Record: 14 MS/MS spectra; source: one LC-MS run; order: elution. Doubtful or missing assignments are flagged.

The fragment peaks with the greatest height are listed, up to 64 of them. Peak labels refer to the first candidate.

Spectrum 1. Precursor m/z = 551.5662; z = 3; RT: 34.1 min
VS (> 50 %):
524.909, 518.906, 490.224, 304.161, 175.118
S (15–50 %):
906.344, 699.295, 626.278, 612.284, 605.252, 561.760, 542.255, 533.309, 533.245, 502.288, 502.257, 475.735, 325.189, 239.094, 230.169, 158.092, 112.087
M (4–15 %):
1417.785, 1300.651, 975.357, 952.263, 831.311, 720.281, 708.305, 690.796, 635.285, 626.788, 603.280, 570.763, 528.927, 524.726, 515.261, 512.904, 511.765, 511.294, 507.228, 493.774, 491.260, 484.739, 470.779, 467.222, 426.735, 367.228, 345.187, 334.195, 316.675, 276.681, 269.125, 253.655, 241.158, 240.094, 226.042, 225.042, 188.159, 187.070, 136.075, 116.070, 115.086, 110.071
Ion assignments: y1 175.118, y2 304.161, y4 490.224, y5 605.252, y6 720.281, y8 906.344, b1 367.228, b7++ 524.726, y1-NH3 158.092, y7-H2O 831.311, y9-H3PO4 975.357, b2-NH3++ 253.655, b4-H3PO4++ 325.189, b7-H3PO4++ 475.735, b8-H3PO4++ 533.245, b9-H3PO4++ 561.760, b10-H3PO4++ 626.278, b11-H3PO4++ 690.796, precursor-H3PO4+++ 518.906, int GE 187.070, immonium H 110.071, immonium R-NH3 112.087, tag ion 230.169
What it could be:
- (tmt)-HRGS(ph)GEDDGEER, 99%
Mass error: -1.4 ppm
Share of listed intensity explained: 60%
Backbone bonds with an ion: 7 of 11
Precursor neutral mass: 1651.677 Da

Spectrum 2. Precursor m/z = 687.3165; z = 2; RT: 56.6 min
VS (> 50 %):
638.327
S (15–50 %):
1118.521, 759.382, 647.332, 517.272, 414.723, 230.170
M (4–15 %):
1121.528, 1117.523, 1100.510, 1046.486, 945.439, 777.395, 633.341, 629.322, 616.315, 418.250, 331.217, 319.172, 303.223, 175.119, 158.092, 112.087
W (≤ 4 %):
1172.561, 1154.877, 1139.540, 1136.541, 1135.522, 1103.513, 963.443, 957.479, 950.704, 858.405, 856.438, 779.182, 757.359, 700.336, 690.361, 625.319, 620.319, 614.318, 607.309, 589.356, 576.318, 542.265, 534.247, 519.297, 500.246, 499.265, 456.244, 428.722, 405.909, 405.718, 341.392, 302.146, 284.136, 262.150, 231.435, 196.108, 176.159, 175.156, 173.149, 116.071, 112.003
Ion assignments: y1 175.119, y2 262.150, y3 319.172, y5 517.272, b1 331.217, b2 418.250, b3 519.297, b4 576.318, b5 633.341, b6 690.361, y1-NH3 158.092, y3-NH3 302.146, y5-H2O 499.265, y5-NH3 500.246, y8-H3PO4 700.336, y9-H3PO4 757.359, y10-H3PO4 858.405, y11-H3PO4 945.439, b7-H3PO4 759.382, b8-H3PO4 856.438, b9-H3PO4 957.479, a1 303.223, precursor-H3PO4++ 638.327, immonium R-NH3 112.087, tag ion 230.170
What it could be:
- (tmt)-TSTGGGS(ph)PTGSR, 99%
Mass error: -0.2 ppm
Share of listed intensity explained: 59%
Backbone bonds with an ion: 10 of 11
Precursor neutral mass: 1372.618 Da

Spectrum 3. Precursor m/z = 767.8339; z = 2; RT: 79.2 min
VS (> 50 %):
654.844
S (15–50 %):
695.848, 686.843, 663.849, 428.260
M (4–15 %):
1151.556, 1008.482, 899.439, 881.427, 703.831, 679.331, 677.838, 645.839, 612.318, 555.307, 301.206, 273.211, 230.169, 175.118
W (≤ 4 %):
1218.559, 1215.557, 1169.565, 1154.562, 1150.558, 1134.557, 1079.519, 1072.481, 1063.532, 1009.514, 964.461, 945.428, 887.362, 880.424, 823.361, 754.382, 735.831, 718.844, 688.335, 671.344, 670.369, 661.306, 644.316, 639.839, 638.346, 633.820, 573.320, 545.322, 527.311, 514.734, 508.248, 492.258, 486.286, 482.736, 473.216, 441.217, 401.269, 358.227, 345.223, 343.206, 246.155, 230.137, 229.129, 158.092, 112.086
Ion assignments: y1 175.118, y2 246.155, y3 345.223, y4 492.258, b1 301.206, b2 358.227, b4 486.286, y1-NH3 158.092, y2-NH3 229.129, y4-CH4SO 428.260, y6-CH4SO 671.344, b5-H3PO4 555.307, b8-H3PO4 945.428, a1 273.211, a3 401.269, precursor-H3PO4++ 718.844, precursor-CH4SO++ 735.831, immonium R-NH3 112.086, tag ion 230.169
What it could be:
- (tmt)-AGAGS(ph)M(ox)QDM(ox)VAR, 90%
Mass error: +0.8 ppm
Share of listed intensity explained: 23%
Backbone bonds with an ion: 7 of 11
Precursor neutral mass: 1533.653 Da

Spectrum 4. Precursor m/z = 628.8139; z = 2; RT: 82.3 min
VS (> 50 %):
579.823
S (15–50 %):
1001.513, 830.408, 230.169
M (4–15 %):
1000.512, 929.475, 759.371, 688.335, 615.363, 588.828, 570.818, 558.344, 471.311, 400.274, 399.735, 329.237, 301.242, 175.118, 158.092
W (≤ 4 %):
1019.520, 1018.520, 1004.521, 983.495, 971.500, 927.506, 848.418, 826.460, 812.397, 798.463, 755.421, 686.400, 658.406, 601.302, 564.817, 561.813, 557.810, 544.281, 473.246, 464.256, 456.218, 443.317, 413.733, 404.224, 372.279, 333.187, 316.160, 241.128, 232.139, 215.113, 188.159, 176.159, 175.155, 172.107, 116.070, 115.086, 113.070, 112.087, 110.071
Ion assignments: y1 175.118, y2 232.139, y3 333.187, y4 404.224, b1 329.237, b2 400.274, b3 471.311, b4 558.344, b5 615.363, b6 686.400, y1-NH3 158.092, y2-NH3 215.113, y3-NH3 316.160, y5-H3PO4 473.246, y6-H3PO4 544.281, y7-H3PO4 601.302, y8-H3PO4 688.335, y9-H3PO4 759.371, y10-H3PO4 830.408, b7-H3PO4 755.421, b8-H3PO4 826.460, b9-H3PO4 927.506, a1 301.242, a2 372.279, a3 443.317, a6 658.406, precursor-H3PO4++ 579.823, immonium R-NH3 112.087, tag ion 230.169
What it could be:
- (tmt)-VAASGAS(ph)ATGR, 99%
Mass error: +0.6 ppm
Share of listed intensity explained: 68%
Backbone bonds with an ion: 10 of 10
Precursor neutral mass: 1255.613 Da

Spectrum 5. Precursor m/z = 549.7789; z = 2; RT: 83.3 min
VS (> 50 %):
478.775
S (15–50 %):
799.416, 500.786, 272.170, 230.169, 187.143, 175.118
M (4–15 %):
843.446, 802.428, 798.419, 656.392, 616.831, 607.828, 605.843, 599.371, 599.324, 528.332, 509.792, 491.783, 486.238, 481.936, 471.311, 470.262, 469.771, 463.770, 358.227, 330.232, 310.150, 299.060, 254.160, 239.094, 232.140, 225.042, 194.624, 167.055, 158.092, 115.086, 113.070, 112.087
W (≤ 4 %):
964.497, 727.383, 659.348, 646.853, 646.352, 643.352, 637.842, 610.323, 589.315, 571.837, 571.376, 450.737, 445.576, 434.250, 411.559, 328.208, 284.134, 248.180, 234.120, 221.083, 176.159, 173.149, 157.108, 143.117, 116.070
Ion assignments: y1 175.118, b1 358.227, b2 471.311, b3 528.332, b4 599.371, b5 656.392, y1-H2O 157.108, y1-NH3 158.092, y7-H3PO4 643.352, a1 330.232, a4 571.376, precursor-H3PO4++ 500.786, immonium R-NH3 112.087, tag ion 230.169
What it could be:
- (tmt)-QLGAGTS(ph)R, 80%
- (tmt)-QLGAGT(ph)SR, 20%
Precursor neutral mass: 1097.543 Da

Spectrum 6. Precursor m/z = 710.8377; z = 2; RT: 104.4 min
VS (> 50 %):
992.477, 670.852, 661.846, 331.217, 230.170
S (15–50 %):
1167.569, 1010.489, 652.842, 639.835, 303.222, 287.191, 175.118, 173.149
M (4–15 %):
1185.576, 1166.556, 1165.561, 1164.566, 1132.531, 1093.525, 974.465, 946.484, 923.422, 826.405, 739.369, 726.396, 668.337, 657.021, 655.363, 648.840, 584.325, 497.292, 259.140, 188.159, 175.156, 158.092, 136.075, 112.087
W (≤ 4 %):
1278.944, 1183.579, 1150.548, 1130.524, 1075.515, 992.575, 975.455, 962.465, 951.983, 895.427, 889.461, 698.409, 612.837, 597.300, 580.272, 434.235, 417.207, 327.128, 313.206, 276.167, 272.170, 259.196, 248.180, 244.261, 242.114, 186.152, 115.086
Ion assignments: y1 175.118, y2 276.167, y4 434.235, y5 597.300, y6 668.337, y7 739.369, y8 826.405, b1 331.217, y1-NH3 158.092, y2-NH3 259.140, y4-NH3 417.207, y5-NH3 580.272, y9-H3PO4 895.427, y10-H3PO4 992.477, b3-H3PO4 497.292, b4-H3PO4 584.325, b5-H3PO4 655.363, b6-H3PO4 726.396, b7-H3PO4 889.461, b8-H3PO4 946.484, a1 303.222, precursor-H3PO4++ 661.846, immonium R-NH3 112.087, immonium Y 136.075, tag ion 230.170
What it could be:
- (tmt)-TPS(ph)SAAYGTTR, 95%
Mass error: +0.7 ppm
Share of listed intensity explained: 59%
Backbone bonds with an ion: 8 of 10
Precursor neutral mass: 1419.661 Da

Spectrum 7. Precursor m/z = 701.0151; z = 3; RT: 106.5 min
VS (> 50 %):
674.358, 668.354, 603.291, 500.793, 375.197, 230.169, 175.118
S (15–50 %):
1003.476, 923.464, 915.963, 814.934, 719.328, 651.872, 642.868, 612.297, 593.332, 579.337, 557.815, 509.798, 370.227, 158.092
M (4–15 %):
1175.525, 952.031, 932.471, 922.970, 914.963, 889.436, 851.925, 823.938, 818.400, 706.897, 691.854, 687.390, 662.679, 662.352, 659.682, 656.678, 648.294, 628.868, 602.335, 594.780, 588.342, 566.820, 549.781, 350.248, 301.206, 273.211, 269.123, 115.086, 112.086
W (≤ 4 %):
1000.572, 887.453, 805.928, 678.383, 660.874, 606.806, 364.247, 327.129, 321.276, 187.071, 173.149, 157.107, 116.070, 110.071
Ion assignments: y1 175.118, y3 375.197, y6 648.294, y7 719.328, y8 818.400, y9 889.436, y10 1003.476, y12 1175.525, b1 301.206, b6++ 549.781, b7++ 606.806, b9++ 691.854, y1-H2O 157.107, y1-NH3 158.092, y15-H3PO4++ 851.925, b2-H3PO4 370.227, b3-H3PO4++ 364.247, b6-H3PO4 1000.572, b6-H3PO4++ 500.793, b7-H3PO4++ 557.815, b8-H3PO4++ 593.332, b9-H3PO4++ 642.868, b10-H3PO4++ 678.383, b11-H3PO4++ 706.897, b13-H3PO4++ 814.934, a1 273.211, precursor-H3PO4+++ 668.354, int DA 187.071, immonium R-NH3 112.086, tag ion 230.169
What it could be:
- (tmt)-AS(ph)K(tmt)TGDNAVAGTDAER, 95%
Mass error: -0.9 ppm
Share of listed intensity explained: 62%
Backbone bonds with an ion: 9 of 15
Precursor neutral mass: 2100.023 Da

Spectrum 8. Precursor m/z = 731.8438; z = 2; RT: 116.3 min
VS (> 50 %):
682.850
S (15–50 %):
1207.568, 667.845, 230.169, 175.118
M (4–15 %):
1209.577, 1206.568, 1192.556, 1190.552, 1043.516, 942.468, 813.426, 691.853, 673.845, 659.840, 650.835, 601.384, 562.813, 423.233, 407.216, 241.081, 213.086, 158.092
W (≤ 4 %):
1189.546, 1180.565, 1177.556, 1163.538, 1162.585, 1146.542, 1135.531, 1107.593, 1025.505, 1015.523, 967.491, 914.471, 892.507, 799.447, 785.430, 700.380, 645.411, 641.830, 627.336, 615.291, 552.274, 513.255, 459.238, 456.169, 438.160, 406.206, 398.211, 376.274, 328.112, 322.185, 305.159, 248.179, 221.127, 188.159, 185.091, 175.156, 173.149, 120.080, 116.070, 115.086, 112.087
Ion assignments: y1 175.118, y2 322.185, y3 423.233, y4 552.274, y7++ 562.813, y8++ 627.336, y1-NH3 158.092, y2-NH3 305.159, y3-NH3 406.206, y5-NH3 892.507, y7-NH3 1107.593, b2-H3PO4 241.081, b3-H3PO4 328.112, b4-H3PO4 456.169, b5-H3PO4 813.426, b5-H3PO4++ 407.216, b6-H3PO4 942.468, b7-H3PO4 1043.516, precursor-H3PO4++ 682.850, immonium R-NH3 112.087, immonium F 120.080, tag ion 230.169
What it could be:
- (ac)-S(ph)ESQK(tmt)ETFR, 99%
Mass error: +1.8 ppm
Share of listed intensity explained: 54%
Backbone bonds with an ion: 6 of 8
Precursor neutral mass: 1461.673 Da

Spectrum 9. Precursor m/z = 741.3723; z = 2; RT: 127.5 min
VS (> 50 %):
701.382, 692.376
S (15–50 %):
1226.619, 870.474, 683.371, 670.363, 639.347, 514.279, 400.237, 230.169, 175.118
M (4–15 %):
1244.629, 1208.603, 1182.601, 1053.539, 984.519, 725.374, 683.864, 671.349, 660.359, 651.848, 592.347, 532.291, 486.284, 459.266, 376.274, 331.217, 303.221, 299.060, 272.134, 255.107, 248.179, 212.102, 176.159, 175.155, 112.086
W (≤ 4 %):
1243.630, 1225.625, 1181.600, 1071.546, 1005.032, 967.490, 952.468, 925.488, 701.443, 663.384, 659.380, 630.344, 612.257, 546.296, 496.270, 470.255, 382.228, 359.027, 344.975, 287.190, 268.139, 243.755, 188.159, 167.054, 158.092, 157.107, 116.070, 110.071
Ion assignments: y1 175.118, y4 459.266, y5 546.296, y6 659.380, y8 870.474, y9 984.519, b1 331.217, b3 612.257, y1-H2O 157.107, y1-NH3 158.092, y2-NH3 272.134, y9-NH3 967.490, y10-H3PO4 1053.539, b2-H3PO4 400.237, b3-H3PO4 514.279, b5-H3PO4 725.374, b7-H3PO4 925.488, a1 303.221, precursor-H3PO4++ 692.376, immonium R-NH3 112.086, tag ion 230.169
What it could be:
- (tmt)-TS(ph)NPNLSGINR, 99%
Mass error: +4.2 ppm
Share of listed intensity explained: 41%
Backbone bonds with an ion: 7 of 10
Precursor neutral mass: 1480.730 Da

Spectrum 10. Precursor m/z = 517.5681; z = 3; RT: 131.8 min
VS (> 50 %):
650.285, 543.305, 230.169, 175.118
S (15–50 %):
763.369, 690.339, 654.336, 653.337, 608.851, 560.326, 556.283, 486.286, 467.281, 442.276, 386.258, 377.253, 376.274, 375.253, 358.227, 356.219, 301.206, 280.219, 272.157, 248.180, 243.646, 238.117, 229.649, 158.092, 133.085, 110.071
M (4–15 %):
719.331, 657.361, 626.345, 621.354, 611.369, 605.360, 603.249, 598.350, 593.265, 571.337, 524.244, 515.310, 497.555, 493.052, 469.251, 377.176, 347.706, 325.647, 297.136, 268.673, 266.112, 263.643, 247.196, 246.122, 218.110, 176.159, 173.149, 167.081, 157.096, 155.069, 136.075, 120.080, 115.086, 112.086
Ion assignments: y1 175.118, y3 377.176, y4 524.244, b1 358.227, b2 486.286, b3 543.305, b4 690.339, y1-NH3 158.092, y5-H3PO4 593.265, y5-H3PO4++ 297.136, y6-H3PO4 650.285, y6-H3PO4++ 325.647, y7-H3PO4 763.369, b4-CH4SO 626.345, a3 515.310, immonium R-NH3 112.086, immonium F 120.080, tag ion 230.169
What it could be:
- (tmt)-QQGM(ox)LGS(ph)FSDR, 99%
Mass error: +1.7 ppm
Share of listed intensity explained: 43%
Backbone bonds with an ion: 7 of 10
Precursor neutral mass: 1549.682 Da

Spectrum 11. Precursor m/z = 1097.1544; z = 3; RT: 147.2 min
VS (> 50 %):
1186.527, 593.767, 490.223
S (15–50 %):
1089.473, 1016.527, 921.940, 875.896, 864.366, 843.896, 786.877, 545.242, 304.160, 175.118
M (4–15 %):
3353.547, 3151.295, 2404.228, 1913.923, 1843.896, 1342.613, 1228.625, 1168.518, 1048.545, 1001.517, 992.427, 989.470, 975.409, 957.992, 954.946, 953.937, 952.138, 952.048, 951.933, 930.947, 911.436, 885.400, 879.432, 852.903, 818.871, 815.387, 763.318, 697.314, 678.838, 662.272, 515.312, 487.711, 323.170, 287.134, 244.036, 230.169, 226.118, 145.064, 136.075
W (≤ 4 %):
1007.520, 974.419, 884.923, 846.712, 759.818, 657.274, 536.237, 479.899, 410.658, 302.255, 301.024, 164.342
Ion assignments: y1 175.118, y2 304.160, y4 490.223, y6 662.272, y7 763.318, y8 864.366, y9 992.427, y10 1089.473, y10++ 545.242, y11 1186.527, y11++ 593.767, y13 1342.613, b2 515.312, b11++ 759.818, b16++ 974.419, y2-NH3 287.134, y9-H2O++ 487.711, y10-H2O++ 536.237, y11-H2O 1168.518, b13-H3PO4++ 818.871, b15-H3PO4++ 875.896, b17-H3PO4++ 953.937, int PQ 226.118, int PPQ 323.170, immonium Y 136.075, tag ion 230.169
What it could be:
- (tmt)-ERPM(ox)SVGS(ph)GYESEGGVGVPPQTTGDGEER, 50%
- (tmt)-ERPM(ox)S(ph)VGSGYESEGGVGVPPQTTGDGEER, 40%
- (tmt)-ERPM(ox)SVGSGYES(ph)EGGVGVPPQTTGDGEER, 10%
Precursor neutral mass: 3288.441 Da

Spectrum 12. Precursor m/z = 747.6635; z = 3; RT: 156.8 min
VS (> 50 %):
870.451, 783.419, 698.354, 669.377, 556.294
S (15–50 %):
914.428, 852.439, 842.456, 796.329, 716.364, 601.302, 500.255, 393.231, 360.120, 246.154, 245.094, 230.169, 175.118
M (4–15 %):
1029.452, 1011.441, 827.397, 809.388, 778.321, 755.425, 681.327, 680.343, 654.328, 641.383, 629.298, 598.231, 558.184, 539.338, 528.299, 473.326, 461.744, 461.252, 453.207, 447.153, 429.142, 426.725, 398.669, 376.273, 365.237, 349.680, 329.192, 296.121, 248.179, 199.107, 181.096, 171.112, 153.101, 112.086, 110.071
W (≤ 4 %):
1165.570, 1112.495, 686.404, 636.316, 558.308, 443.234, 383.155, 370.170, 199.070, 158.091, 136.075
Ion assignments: y1 175.118, y2 246.154, y5 598.231, y7 796.329, y7++ 398.669, b1 393.231, b2 556.294, b3 669.377, b4 783.419, b5 870.451, y1-NH3 158.091, y3-H3PO4 329.192, y4-H3PO4 443.234, y5-H3PO4 500.255, y6-H3PO4 601.302, y7-H3PO4 698.354, y7-H2O 778.321, y7-H3PO4++ 349.680, y8-H3PO4 827.397, y9-H3PO4 914.428, y10-H3PO4 1029.452, b5-H2O 852.439, b8-CH4SO 1165.570, a1 365.237, a2 528.299, a3 641.383, a4 755.425, a5 842.456, int PT-CO 171.112, int PT-H2O 181.096, int PT 199.107, int PM(ox) 245.094, int PM(ox)D 360.120, int PTGN 370.170, int SPM(ox)D 447.153, immonium R-NH3 112.086, immonium Y 136.075, tag ion 230.169
What it could be:
- (tmt)-YYLNSPM(ox)DSEPTGNT(ph)AR, 99%
Mass error: +1.2 ppm
Share of listed intensity explained: 81%
Backbone bonds with an ion: 9 of 16
Precursor neutral mass: 2239.969 Da

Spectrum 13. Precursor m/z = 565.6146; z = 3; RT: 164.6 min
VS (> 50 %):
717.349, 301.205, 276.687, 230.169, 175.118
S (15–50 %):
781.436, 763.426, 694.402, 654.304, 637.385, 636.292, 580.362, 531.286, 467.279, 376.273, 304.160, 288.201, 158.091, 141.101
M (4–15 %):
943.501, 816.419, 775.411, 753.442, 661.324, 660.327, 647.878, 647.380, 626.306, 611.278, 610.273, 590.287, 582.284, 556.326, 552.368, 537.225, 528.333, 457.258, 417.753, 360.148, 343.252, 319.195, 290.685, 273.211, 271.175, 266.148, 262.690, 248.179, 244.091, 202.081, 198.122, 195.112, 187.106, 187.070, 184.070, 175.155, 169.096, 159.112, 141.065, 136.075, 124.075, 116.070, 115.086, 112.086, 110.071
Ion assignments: y1 175.118, y2 288.201, y5 531.286, y5++ 266.148, y6 660.327, y7 717.349, y8 816.419, b1 301.205, y1-NH3 158.091, y2-NH3 271.175, b3-H3PO4 467.279, b4-H3PO4 580.362, b5-H3PO4 637.385, b6-H3PO4 694.402, b7-H3PO4 781.436, a1 273.211, int SV-CO 159.112, int SV-H2O 169.096, int GGS-H2O 184.070, int GE 187.070, int SV 187.106, int GGS 202.081, int GEG 244.091, immonium R-NH3 112.086, tag ion 230.169
What it could be:
- (tmt)-APS(ph)LGGSVGEGGEIR, 99%
Mass error: -1.1 ppm
Share of listed intensity explained: 59%
Backbone bonds with an ion: 7 of 14
Precursor neutral mass: 1693.822 Da

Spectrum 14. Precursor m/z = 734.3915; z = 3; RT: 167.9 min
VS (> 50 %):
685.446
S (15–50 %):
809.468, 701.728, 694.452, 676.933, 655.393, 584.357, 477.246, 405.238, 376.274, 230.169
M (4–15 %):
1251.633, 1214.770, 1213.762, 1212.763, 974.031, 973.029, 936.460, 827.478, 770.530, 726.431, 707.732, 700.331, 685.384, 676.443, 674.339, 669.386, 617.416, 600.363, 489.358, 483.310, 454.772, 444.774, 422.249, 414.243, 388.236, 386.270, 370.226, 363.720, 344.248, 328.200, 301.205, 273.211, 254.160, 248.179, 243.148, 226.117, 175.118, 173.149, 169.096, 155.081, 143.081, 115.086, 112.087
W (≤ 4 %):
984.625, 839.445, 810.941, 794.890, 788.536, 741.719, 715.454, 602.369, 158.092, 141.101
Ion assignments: y1 376.274, y2 489.358, y4 617.416, y6++ 444.774, b1 301.205, b2 388.236, b4 602.369, b5 715.454, b2-H2O 370.226, b3-H2O 483.310, b4-H2O 584.357, a1 273.211, precursor-H3PO4+++ 701.728, immonium R-NH3 112.087, tag ion 230.169
What it could be:
- (tmt)-ASITLAGTS(ph)SDRDAGIK(tmt), 35%
- (tmt)-ASITLAGTSS(ph)DRDAGIK(tmt), 30%
- (tmt)-ASITLAGT(ph)SSDRDAGIK(tmt), 30%
Precursor neutral mass: 2200.153 Da

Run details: The sample originates from Chlamydomonas reinhardtii. The study asks how the kinase CDKL5 (LF5) is activated by LF2 and how its loss changes cilia in Chlamydomonas. Purified flagella from wild type and lf5 mutant cells, along with CDKL5 mutant and rescued strains, were compared by TMT-labelled proteomics and phosphoproteomics. Each run holds a TMT mix of several strains. Flagella proteins separated by SDS-PAGE, in-gel trypsin digestion, TMT 6-plex labelling, high-pH reversed-phase fractionation (8 fractions) or Fe-NTA phosphopeptide enrichment; nanoLC C18 on Q Exactive Plus or Orbitrap Fusion. Conditions of this sample: method: TMT 6-plex, Q Exactive Plus. Proteolysis was carried out with trypsin. How were the ions fragmented? By HCD.